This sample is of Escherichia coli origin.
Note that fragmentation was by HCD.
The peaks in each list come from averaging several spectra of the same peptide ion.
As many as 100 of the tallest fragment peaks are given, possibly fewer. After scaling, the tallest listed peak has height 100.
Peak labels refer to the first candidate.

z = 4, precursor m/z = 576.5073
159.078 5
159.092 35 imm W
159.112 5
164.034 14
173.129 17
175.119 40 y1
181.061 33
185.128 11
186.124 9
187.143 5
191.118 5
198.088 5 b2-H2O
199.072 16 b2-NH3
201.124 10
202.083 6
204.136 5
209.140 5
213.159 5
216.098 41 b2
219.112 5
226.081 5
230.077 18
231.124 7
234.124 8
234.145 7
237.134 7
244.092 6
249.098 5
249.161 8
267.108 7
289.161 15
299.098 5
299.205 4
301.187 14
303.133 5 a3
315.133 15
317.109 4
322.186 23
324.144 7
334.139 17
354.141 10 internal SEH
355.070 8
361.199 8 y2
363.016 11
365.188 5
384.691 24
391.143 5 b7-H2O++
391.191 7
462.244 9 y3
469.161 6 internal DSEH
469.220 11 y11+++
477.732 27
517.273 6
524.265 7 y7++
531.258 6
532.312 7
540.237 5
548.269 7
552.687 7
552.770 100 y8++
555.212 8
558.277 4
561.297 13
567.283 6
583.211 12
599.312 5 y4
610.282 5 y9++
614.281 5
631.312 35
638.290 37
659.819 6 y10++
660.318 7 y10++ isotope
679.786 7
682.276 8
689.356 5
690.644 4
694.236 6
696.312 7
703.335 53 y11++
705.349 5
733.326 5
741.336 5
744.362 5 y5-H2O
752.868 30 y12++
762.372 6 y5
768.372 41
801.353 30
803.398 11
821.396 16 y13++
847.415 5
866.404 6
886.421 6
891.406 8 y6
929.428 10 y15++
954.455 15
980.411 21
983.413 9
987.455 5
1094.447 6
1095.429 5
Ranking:
  SQN[+0.9840]DSEHVSVDGREYHTWR: almost certain
PTMs: deamidation on N3
Formula: C96H139N31O36
Calculated monoisotopic mass: 2301.9999 Da
Cleavages seen: 15 of 18
Organism: Escherichia coli
Order taken from the database: S1-Q2, N3-D4, S5-E6